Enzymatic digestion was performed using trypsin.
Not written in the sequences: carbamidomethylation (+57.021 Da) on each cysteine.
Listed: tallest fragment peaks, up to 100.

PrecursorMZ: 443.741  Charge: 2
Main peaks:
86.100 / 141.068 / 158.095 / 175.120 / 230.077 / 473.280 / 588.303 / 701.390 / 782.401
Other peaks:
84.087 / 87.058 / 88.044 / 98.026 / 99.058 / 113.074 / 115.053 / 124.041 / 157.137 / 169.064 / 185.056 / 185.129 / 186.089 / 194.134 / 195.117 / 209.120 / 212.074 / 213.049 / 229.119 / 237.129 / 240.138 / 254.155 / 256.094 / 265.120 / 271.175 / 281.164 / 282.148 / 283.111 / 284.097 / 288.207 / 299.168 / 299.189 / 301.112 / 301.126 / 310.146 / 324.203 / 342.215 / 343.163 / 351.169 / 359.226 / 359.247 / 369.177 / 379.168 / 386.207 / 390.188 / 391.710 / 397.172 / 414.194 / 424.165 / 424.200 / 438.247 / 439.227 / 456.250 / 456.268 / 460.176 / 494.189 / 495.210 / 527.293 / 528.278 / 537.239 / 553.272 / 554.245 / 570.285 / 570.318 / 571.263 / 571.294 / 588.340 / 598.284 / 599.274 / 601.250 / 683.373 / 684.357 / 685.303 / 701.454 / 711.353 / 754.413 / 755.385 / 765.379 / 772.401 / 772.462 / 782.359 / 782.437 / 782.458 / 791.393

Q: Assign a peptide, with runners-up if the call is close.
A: NALDNALR
Certainty: confident, 99%
Other possibilities: nothing close

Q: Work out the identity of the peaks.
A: 175.120 y1, 288.207 y2, 359.247 y3, 473.280 y4, 588.303 y5, 701.390 y6, 186.089 b2, 299.168 b3, 414.194 b4, 599.274 b6, 342.215 y3-NH3, 456.250 y4-NH3, 570.285 y5-H2O, 571.294 y5-NH3, 683.373 y6-H2O, 684.357 y6-NH3, 754.413 y7-H2O, 281.164 b3-H2O, 282.148 b3-NH3, 397.172 b4-NH3, 158.095 a2, 271.175 a3, 185.129 int. AL, 229.119 int. LD, 230.077 int. DN, 301.112 int. DNA

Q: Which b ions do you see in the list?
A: b2, b3, b4 and b6.